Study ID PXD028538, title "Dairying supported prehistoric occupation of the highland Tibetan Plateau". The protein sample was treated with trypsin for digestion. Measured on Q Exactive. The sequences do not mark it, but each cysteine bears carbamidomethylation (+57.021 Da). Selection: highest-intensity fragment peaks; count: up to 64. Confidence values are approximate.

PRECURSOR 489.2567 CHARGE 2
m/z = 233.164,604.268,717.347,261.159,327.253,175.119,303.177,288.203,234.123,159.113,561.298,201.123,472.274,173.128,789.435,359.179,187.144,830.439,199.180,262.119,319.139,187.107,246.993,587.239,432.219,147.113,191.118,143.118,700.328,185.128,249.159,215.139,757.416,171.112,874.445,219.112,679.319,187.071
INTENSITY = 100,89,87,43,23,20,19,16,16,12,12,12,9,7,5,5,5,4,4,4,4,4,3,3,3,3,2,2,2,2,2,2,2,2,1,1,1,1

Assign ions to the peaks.
a2+ at 233.16, y5+ at 604.27, y6+ at 717.35, b2+ at 261.16, y1+ at 175.12, y2+ at 303.18, y6++ at 359.18, y7+ at 830.44, y5-NH3+ at 587.24, y3+ at 432.22, y6-NH3+ at 700.33, internal-GE at 187.07

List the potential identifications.
FLIN[+0.9840]GEQR (probable, 90%)